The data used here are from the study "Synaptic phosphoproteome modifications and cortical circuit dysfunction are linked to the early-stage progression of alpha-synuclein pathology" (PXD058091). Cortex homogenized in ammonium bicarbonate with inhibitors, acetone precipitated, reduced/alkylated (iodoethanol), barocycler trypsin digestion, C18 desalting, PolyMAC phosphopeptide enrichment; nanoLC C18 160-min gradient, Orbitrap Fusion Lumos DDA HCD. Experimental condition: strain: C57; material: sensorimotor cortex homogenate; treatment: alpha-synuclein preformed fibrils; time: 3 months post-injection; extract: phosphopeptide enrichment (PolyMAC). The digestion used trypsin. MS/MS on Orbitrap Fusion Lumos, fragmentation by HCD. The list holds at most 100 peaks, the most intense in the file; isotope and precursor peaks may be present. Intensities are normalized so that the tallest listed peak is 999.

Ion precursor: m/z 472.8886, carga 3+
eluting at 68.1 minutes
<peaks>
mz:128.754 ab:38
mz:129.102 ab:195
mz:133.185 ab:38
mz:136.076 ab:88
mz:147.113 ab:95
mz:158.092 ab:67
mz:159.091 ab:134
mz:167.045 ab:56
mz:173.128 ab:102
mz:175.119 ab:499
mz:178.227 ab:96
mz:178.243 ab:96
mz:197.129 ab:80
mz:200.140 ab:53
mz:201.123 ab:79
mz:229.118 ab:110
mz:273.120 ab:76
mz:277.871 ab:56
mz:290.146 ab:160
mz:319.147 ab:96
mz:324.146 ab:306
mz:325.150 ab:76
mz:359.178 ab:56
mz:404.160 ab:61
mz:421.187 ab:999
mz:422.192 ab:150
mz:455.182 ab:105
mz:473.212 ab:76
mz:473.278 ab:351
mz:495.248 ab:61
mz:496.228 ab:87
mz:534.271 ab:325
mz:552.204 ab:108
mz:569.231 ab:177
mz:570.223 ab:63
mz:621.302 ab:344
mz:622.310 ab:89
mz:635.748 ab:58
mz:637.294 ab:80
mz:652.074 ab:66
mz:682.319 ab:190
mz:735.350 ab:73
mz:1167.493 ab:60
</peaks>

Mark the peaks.
421.187	y(3)
175.119	y(1)
621.302	y(5)
534.271	y(4)
324.146	b(2)
682.319	b(5)
569.231	b(4)
290.146	y(2)
422.192	y(3) M+1
159.091	W immonium
552.204	b(4)-NH3
455.182	b(3)
173.128	int. SL-CO
622.310	y(5) M+1
201.123	int. SL
325.150	b(2) M+1
273.120	y(2)-NH3
735.350	y(6)
158.092	y(1)-NH3
404.160	y(3)-NH3
359.178	int. MNL

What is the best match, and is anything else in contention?
#1 WHMNLNSLMDR - confident

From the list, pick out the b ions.
b2, b3, b4 and b5.

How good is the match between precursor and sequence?
+0.1 ppm, based on a calculated m/z of 472.8886.